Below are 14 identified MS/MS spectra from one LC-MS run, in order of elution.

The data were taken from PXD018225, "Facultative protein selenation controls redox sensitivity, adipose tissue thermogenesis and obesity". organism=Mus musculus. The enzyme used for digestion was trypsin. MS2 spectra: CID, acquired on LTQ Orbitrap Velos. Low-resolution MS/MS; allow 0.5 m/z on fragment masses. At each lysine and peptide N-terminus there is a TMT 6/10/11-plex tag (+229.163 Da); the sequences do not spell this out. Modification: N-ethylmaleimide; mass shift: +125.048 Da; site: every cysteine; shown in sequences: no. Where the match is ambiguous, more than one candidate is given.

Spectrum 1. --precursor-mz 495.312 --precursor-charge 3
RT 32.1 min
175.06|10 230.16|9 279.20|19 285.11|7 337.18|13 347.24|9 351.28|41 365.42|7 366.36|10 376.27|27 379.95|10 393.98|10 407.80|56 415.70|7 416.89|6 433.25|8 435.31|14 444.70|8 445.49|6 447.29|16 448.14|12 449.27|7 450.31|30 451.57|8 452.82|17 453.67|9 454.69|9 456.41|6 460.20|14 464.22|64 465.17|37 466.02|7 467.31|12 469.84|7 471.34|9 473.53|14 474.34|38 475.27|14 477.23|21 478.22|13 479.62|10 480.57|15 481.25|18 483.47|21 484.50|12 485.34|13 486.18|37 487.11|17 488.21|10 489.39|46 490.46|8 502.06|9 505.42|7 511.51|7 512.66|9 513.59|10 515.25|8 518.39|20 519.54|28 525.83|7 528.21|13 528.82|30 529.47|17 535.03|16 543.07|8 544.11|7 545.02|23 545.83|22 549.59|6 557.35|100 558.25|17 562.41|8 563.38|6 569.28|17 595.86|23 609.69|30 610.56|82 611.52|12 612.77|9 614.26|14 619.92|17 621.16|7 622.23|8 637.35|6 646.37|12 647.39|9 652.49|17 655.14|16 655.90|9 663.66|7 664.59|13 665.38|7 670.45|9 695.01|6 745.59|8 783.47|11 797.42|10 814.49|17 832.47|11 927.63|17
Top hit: RSVELIPLTAR
Reliability: 99%
Organism: Mus musculus
Annotation: 175.06 (y1) | 279.20 (y5++) | 347.24 (y3) | 351.28 (b4++) | 407.80 (b5++) | 460.20 (y4) | 464.22 (b6++) | 489.39 (p-H2O+++) | 557.35 (y5) | 558.25 (y5 13C) | 569.28 (b8++) | 619.92 (b9++) | 670.45 (y6) | 783.47 (y7) | 814.49 (b5) | 927.63 (b6)

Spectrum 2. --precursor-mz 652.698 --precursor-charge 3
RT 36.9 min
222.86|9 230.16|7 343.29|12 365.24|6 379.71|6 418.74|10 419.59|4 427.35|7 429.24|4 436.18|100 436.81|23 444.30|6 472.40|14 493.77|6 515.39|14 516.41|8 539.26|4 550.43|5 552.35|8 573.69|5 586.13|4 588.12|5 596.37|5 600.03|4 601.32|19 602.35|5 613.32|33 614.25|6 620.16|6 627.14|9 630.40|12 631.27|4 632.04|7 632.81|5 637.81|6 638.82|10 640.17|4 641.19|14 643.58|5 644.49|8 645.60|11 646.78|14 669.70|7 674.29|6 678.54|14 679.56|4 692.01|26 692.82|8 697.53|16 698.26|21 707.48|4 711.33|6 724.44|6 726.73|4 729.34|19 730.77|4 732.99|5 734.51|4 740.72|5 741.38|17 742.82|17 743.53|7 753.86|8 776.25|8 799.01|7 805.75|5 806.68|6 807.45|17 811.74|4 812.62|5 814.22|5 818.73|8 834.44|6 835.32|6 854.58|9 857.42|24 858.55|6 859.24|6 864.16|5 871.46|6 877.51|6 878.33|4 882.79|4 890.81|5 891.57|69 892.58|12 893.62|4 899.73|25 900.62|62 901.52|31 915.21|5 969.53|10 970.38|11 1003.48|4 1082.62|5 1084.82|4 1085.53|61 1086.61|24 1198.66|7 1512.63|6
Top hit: LEEQQLDLQGELRR
Reliability: 99%
Organism: Mus musculus
Annotation: 222.86 (y3++) | 343.29 (b1) | 379.71 (y6++) | 436.18 (y7++) | 472.40 (b2) | 493.77 (y8++) | 550.43 (y9++) | 601.32 (b3) | 602.35 (b3 13C) | 613.32 (y5-NH3) | 630.40 (y5) | 631.27 (y5 13C) | 646.78 (p-H2O+++) | 678.54 (y11++) | 711.33 (b4-H2O) | 729.34 (b4) | 741.38 (y6-NH3) | 742.82 (y12++) | 807.45 (y13++) | 857.42 (b5) | 858.55 (b5 13C) | 871.46 (y7) | 891.57 (b13++) | 969.53 (y8-NH3) | 970.38 (b6) | 1082.62 (y9-NH3) | 1085.53 (b7) | 1086.61 (b7 13C) | 1198.66 (b8)

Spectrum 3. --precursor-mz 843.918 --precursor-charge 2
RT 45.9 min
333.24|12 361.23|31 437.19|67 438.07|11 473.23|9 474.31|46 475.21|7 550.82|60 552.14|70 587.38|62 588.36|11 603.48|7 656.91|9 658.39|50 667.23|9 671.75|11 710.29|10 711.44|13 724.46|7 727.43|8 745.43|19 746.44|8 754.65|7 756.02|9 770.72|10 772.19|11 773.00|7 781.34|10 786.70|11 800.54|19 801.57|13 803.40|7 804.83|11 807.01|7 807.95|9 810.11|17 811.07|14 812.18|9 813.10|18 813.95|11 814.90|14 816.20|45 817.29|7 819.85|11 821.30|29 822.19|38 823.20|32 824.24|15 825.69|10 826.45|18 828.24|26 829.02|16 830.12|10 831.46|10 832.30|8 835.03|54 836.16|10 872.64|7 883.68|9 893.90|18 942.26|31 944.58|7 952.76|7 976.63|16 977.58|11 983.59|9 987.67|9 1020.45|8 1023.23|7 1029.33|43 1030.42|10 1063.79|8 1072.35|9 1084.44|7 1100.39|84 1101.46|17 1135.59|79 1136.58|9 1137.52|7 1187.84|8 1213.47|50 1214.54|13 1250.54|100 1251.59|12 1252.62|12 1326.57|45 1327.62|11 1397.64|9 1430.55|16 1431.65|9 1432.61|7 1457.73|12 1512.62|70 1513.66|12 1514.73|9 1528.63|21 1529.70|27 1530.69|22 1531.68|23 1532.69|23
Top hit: MLLASTSSDDFDR
Reliability: 99%
Organism: Mus musculus
Annotation: 333.24 (a1) | 361.23 (b1) | 437.19 (y3) | 438.07 (y3 13C) | 474.31 (b2) | 475.21 (b2 13C) | 550.82 (y10++) | 552.14 (y4) | 587.38 (b3) | 588.36 (b3 13C) | 658.39 (b4) | 667.23 (y5) | 727.43 (b5-H2O) | 745.43 (b5) | 746.44 (b5 13C) | 835.03 (p-H2O++) | 942.26 (y8) | 1020.45 (b8) | 1029.33 (y9) | 1030.42 (y9 13C) | 1100.39 (y10) | 1101.46 (y10 13C) | 1135.59 (b9) | 1136.58 (b9 13C) | 1213.47 (y11) | 1214.54 (y11 13C) | 1250.54 (b10) | 1251.59 (b10 13C) | 1326.57 (y12) | 1327.62 (y12 13C) | 1397.64 (b11) | 1512.62 (b12) | 1513.66 (b12 13C)

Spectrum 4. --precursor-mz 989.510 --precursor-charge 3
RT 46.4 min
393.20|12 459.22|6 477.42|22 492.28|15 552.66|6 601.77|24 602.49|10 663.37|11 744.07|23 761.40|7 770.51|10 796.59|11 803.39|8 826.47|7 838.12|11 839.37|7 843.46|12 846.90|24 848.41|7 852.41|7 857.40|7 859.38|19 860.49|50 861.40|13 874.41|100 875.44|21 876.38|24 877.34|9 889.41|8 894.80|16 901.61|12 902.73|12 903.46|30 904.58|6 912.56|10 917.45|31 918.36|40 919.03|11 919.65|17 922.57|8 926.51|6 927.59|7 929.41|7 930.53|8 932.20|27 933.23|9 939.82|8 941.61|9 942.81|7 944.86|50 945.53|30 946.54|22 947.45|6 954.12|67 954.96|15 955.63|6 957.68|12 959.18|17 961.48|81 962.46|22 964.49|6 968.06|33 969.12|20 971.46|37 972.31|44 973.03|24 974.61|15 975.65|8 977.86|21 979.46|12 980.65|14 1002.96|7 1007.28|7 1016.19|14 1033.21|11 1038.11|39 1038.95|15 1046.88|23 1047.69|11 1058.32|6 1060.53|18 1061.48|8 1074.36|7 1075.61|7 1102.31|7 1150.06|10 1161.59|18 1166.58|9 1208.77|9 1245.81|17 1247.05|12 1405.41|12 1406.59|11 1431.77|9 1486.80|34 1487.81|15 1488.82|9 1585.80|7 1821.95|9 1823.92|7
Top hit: EGEQKGDEMETLTWPNADTK
Reliability: 90%
Organism: Mus musculus
Annotation: 459.22 (y2-H2O) | 477.42 (y2) | 601.77 (b7++) | 663.37 (y4) | 744.07 (y11-H2O++) | 796.59 (b10++) | 838.12 (b11-H2O++) | 846.90 (b11++) | 857.40 (y6-NH3) | 874.41 (y6) | 875.44 (y6 13C) | 903.46 (b12++) | 954.12 (b13++) | 1038.11 (b14-H2O++) | 1046.88 (b14++) | 1060.53 (y7) | 1061.48 (y7 13C) | 1161.59 (y8) | 1245.81 (b18++)

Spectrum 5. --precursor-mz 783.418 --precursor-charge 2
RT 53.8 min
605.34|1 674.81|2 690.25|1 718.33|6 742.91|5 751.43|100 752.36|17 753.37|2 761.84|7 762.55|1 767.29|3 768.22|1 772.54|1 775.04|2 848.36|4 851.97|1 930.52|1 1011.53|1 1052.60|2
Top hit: NFNLPM[Oxidation]CK
Reliability: 90%
Organism: Mus musculus
Annotation: 718.33 (b4) | 751.43 (y3) | 752.36 (y3 13C) | 848.36 (y4)

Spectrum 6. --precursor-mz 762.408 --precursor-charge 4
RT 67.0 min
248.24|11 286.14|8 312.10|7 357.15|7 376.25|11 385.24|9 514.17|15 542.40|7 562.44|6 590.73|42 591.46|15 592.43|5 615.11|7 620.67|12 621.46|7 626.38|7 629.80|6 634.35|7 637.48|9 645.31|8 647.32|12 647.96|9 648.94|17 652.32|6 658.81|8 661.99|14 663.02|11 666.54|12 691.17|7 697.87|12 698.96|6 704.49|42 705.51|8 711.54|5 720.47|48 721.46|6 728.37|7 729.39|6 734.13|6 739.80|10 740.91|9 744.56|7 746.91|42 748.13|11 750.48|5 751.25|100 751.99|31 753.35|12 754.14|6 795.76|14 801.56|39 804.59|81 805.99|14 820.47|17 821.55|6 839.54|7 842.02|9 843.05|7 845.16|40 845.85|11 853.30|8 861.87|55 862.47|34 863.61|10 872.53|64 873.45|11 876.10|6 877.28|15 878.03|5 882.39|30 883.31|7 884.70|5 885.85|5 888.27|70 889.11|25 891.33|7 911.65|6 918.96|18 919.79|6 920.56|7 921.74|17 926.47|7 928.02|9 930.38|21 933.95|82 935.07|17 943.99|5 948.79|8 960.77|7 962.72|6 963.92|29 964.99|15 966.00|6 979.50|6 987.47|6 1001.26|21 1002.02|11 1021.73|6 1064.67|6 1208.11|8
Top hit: CGVEMLSLHDAENIGKENFK
Reliability: 99%
Organism: Mus musculus
Annotation: 376.25 (y1) | 637.48 (y3) | 704.49 (y8++) | 720.47 (b10++) | 746.91 (b11-H2O++) | 804.59 (y10++) | 820.47 (b12++) | 845.16 (y18+++) | 861.87 (y11++) | 877.28 (b13++) | 930.38 (y12++) | 933.95 (b14++) | 987.47 (b6)

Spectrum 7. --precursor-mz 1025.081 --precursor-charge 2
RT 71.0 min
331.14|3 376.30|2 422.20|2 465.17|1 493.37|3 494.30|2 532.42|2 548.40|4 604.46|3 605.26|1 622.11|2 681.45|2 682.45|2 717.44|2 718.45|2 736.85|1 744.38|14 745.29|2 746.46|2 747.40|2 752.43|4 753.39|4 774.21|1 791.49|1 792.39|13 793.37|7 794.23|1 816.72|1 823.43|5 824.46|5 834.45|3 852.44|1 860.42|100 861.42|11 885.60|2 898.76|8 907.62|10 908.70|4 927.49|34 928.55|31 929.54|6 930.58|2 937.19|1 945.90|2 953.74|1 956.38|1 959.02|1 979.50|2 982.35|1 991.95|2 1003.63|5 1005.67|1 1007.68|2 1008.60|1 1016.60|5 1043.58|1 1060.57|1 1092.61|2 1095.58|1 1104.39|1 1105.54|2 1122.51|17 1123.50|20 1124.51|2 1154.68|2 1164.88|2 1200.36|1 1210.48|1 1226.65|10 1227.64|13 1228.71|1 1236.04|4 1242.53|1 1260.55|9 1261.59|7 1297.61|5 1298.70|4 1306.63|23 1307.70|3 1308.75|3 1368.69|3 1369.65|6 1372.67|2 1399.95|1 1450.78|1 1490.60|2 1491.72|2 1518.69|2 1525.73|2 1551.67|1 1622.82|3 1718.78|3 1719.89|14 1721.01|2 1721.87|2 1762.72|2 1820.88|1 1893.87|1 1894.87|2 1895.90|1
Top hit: TPPGVAAPSDPLLCK
Reliability: 99%
Organism: Mus musculus
Annotation: 331.14 (b1) | 604.46 (y2) | 605.26 (y2 13C) | 681.45 (b5) | 717.44 (y3) | 752.43 (b6) | 823.43 (b7) | 860.42 (y14++) | 927.49 (y5) | 1105.54 (b10-NH3) | 1122.51 (b10) | 1226.65 (y8) | 1297.61 (y9) | 1298.70 (y9 13C) | 1368.69 (y10) | 1718.78 (y14)

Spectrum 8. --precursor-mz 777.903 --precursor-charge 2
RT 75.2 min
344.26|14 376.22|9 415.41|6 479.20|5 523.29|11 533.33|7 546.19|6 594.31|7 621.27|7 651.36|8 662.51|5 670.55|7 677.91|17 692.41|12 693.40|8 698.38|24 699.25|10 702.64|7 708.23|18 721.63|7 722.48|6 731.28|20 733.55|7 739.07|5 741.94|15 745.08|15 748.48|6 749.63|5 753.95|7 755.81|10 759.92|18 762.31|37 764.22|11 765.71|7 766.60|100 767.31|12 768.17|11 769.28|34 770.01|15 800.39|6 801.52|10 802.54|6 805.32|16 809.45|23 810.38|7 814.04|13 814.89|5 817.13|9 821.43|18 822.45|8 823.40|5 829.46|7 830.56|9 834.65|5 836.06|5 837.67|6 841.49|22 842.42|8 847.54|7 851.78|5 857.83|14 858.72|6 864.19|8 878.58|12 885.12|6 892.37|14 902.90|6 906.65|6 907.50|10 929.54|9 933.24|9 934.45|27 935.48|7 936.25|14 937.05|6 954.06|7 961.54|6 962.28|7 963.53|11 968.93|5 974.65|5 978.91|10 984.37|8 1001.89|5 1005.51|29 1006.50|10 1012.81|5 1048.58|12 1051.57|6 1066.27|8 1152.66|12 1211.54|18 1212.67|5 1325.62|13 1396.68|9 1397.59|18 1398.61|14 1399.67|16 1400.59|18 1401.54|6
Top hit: NYSNLLAFCR
Reliability: 99%
Organism: Mus musculus
Annotation: 344.26 (b1) | 479.20 (a2) | 594.31 (b3) | 621.27 (y4) | 708.23 (b4) | 769.28 (p-H2O++) | 821.43 (b5) | 822.45 (b5 13C) | 847.54 (y6) | 934.45 (b6) | 935.48 (b6 13C) | 961.54 (y7) | 1005.51 (b7) | 1006.50 (b7 13C) | 1048.58 (y8) | 1152.66 (b8) | 1211.54 (y9) | 1212.67 (y9 13C)

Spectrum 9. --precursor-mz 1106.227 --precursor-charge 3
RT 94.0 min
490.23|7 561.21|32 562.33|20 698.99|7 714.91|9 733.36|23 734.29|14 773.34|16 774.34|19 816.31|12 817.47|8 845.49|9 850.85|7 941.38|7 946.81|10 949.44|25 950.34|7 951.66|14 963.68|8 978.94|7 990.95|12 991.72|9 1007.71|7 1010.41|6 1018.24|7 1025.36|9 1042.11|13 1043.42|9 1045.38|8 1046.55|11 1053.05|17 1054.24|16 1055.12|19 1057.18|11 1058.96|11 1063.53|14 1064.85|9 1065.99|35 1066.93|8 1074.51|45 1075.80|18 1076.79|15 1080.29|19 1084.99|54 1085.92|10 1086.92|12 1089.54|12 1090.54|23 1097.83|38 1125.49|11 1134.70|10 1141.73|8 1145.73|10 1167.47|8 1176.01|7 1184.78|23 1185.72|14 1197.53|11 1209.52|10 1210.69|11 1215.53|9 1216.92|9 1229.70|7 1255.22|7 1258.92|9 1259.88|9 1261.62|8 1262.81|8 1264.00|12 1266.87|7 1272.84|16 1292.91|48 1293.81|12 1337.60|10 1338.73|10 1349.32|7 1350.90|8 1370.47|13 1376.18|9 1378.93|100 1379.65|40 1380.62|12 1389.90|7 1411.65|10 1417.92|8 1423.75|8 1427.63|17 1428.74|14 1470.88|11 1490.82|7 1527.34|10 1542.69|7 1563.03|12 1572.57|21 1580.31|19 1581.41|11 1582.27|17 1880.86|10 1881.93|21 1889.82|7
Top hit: FLQDTDMEQGFSGGFPISKPDGISER
Reliability: 90%
Annotation: 490.23 (b2) | 561.21 (y5) | 733.36 (b4) | 734.29 (b4 13C) | 773.34 (y7) | 816.31 (y13++ or b5-H2O) | 949.44 (b6) | 950.34 (b6 13C) | 990.95 (y17++) | 1084.99 (b18-H2O++) | 1184.78 (y20++) | 1209.52 (b8) | 1272.84 (b19++) | 1292.91 (y22++) | 1337.60 (b9) | 1338.73 (b9 13C) | 1378.93 (b21++) | 1427.63 (y11) | 1428.74 (y11 13C) | 1470.88 (y25++) | 1889.82 (b15)

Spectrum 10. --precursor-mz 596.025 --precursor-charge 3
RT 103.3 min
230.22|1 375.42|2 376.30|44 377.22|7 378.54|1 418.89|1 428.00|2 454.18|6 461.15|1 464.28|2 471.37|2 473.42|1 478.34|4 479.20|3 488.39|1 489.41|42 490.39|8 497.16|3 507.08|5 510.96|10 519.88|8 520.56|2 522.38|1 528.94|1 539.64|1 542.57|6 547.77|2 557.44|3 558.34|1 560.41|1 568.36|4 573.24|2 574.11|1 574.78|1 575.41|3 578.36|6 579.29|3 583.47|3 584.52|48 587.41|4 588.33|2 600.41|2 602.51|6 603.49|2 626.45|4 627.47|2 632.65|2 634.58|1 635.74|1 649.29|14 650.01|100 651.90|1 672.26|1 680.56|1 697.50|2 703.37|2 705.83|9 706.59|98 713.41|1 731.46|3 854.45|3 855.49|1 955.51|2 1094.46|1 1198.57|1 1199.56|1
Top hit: IVAISCAADVLK
Reliability: 90%
Organism: Mus musculus
Annotation: 376.30 (y1) | 377.22 (y1 13C) | 489.41 (y2) | 490.39 (y2 13C) | 507.08 (b7++) | 542.57 (b8++) | 626.45 (b4) | 627.47 (b4 13C) | 649.29 (b10++) | 705.83 (b11++)

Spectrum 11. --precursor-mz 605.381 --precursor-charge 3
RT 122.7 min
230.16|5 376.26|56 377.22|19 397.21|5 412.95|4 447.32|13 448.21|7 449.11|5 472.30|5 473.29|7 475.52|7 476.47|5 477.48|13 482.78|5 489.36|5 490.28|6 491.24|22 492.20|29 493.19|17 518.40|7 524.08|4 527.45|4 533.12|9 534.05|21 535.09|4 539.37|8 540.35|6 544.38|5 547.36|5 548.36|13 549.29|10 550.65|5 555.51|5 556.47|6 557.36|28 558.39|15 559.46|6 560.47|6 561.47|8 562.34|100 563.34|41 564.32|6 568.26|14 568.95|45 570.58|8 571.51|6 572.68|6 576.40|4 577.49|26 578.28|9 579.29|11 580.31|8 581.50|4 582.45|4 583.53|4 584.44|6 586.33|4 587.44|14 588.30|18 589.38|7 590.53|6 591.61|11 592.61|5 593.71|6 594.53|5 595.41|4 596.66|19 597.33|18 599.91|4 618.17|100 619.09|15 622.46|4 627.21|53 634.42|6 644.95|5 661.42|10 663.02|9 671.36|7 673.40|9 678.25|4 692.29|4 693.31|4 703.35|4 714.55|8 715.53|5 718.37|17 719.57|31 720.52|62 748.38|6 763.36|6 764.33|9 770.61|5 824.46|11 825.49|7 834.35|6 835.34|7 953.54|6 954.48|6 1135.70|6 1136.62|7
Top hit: TLIPGIELSVWK
Reliability: 90%
Organism: Mus musculus
Annotation: 376.26 (y1) | 377.22 (y1 13C) | 477.48 (b7++) | 534.05 (b8++) | 539.37 (b3-H2O) | 557.36 (b3) | 562.34 (y2) | 563.34 (y2 13C) | 577.49 (b9++) | 618.17 (b10-H2O++) | 627.21 (b10++) | 661.42 (y3) | 719.57 (b11++) | 748.38 (y4) | 824.46 (b6) | 825.49 (b6 13C) | 953.54 (b7)

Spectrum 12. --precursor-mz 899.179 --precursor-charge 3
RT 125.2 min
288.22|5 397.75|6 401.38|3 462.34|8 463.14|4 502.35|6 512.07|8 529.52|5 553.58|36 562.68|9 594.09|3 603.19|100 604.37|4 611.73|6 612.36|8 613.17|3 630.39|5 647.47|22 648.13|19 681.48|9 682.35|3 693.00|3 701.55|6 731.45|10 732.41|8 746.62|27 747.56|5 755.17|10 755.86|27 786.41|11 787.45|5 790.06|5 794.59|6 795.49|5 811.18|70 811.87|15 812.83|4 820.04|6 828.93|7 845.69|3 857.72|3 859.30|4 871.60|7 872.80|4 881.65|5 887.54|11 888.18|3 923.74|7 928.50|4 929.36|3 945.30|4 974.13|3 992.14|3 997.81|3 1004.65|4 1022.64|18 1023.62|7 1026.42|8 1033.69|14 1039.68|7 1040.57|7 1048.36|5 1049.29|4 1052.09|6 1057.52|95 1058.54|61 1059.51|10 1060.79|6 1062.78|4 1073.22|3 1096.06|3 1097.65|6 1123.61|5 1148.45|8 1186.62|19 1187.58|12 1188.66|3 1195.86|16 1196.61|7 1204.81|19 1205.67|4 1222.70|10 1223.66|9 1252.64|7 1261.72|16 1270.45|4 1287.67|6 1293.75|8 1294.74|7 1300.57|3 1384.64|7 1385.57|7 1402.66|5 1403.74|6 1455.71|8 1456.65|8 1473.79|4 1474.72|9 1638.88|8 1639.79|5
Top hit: VPAALLEVTVADTEPTQTQTLLR
Reliability: 99%
Organism: Mus musculus
Annotation: 288.22 (y2) | 401.38 (y3) | 462.34 (b7++) | 502.35 (y4) | 612.36 (y5-H2O) | 613.17 (y5-H2O 13C) | 630.39 (y5) | 647.47 (b11++) | 681.48 (b5) | 682.35 (b5 13C) | 731.45 (y6) | 746.62 (b13-H2O++) | 755.86 (b13++) | 794.59 (b6) | 811.18 (b14-H2O++) | 820.04 (b14++) | 1004.65 (b8-H2O) | 1022.64 (b8) | 1023.62 (b8 13C) | 1033.69 (b18++) | 1057.52 (y9) | 1058.54 (y9 13C) | 1097.65 (b19++) | 1123.61 (b9) | 1148.45 (b20++) | 1186.62 (y10) | 1187.58 (y10 13C) | 1195.86 (b21-H2O++) | 1204.81 (b21++ or b10-H2O) | 1222.70 (b10) | 1223.66 (b10 13C) | 1287.67 (y11) | 1293.75 (b11) | 1294.74 (b11 13C) | 1402.66 (y12) | 1455.71 (y13-H2O) | 1456.65 (y13-H2O 13C) | 1473.79 (y13) | 1638.88 (b14) | 1639.79 (b14 13C)

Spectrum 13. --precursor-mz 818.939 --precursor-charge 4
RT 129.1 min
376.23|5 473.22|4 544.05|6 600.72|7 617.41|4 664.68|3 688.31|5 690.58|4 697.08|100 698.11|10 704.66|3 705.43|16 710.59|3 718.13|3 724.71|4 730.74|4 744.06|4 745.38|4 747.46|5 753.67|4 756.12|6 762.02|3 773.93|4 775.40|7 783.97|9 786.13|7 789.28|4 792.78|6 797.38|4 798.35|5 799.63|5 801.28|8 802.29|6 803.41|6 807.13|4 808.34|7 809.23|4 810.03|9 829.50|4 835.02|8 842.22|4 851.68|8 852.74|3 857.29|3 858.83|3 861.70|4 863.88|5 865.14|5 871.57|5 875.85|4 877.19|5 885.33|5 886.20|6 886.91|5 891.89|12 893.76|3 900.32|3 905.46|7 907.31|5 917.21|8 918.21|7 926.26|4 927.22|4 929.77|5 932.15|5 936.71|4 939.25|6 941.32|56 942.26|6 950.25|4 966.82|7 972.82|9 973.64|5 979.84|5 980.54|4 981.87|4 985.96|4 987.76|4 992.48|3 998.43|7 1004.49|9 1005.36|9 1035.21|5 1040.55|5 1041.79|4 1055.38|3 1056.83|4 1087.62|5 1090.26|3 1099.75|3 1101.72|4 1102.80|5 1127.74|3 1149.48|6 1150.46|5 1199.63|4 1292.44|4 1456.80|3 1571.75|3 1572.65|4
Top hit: TLDGELDLLEQDPLVPPPPSQTPLSTDR
Reliability: 99%
Organism: Mus musculus
Annotation: 688.31 (y6) | 697.08 (y13++) | 745.38 (b5) | 789.28 (y7) | 851.68 (y16++) | 891.89 (b14++) | 917.21 (y8) | 941.32 (b15++) | 972.82 (y18++) | 1004.49 (y9) | 1199.63 (b9) | 1456.80 (b11) | 1571.75 (b12) | 1572.65 (b12 13C)

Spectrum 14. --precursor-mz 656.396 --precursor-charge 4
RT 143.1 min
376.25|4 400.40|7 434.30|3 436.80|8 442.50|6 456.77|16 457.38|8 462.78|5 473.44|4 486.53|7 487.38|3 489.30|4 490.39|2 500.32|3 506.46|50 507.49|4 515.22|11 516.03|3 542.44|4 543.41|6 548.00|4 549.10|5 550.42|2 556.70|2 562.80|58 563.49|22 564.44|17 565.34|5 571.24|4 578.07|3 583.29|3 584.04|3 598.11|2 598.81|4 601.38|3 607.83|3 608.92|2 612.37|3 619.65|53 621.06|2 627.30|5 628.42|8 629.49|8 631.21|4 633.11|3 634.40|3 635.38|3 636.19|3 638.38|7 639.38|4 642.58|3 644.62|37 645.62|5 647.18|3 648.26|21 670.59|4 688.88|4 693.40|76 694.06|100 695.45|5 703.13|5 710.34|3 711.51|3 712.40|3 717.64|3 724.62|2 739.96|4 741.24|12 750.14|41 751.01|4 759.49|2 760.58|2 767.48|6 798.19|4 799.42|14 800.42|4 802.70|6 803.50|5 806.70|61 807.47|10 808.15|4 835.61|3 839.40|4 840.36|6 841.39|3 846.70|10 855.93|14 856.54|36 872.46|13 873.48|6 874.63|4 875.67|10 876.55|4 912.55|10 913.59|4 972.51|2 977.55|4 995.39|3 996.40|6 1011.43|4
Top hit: QALQEIVILPSLRPELFTGLR
Reliability: 99%
Organism: Mus musculus
Annotation: 456.77 (b6++ or y12-H2O+++) | 506.46 (b7++) | 542.44 (b3) | 644.62 (y11++) | 693.40 (y12++) | 750.14 (y13++) | 799.42 (b5) | 800.42 (b5 13C) | 806.70 (y14++) | 855.93 (y15++) | 912.55 (b6 or y16++)